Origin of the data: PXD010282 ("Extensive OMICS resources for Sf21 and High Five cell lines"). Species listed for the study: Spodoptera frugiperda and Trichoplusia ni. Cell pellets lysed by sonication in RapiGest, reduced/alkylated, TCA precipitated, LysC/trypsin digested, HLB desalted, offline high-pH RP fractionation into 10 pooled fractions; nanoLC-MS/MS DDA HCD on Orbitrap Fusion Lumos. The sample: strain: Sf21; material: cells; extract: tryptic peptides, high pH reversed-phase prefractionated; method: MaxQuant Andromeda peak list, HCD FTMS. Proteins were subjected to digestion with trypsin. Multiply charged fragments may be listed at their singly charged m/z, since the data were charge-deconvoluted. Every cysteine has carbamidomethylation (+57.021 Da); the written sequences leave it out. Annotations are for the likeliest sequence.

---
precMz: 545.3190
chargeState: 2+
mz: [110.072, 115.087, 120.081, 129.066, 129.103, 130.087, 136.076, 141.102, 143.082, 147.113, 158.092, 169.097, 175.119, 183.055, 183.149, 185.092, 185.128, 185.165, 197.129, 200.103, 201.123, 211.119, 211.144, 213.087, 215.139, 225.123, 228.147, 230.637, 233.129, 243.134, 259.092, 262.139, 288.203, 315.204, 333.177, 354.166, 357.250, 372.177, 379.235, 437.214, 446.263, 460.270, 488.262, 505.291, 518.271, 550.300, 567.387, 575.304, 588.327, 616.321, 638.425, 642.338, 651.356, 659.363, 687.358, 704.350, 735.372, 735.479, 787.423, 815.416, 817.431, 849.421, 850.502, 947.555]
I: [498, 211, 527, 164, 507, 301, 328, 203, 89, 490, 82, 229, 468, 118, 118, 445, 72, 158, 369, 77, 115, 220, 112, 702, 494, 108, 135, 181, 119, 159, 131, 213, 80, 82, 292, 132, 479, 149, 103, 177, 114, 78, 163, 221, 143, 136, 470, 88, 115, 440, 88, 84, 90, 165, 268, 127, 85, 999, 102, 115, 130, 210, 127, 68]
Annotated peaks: 147.113 is y1 | 357.250 is y3 | 567.387 is y5 | 638.425 is y6 | 735.479 is y7 | 850.502 is y8 | 947.555 is y9 | 143.082 is b2 | 129.103 is y1-H2O | 130.087 is y1-NH3 | 115.087 is a2 | 379.235 is int(PAPL)
Proposed sequence: AAPDPAPLPIK
Estimated confidence: 0.99
Modifications: none
Monoisotopic mass: 1088.6230 Da
Mass error: +0.4 ppm
From protein: 1-phosphatidylinositol 4,5-bisphosphate phosphodiesterase (LOC118265588, A0A9R0CZ74)
Protein positions: 881-891
Species: Spodoptera frugiperda
Measured neutral mass: 1088.623 Da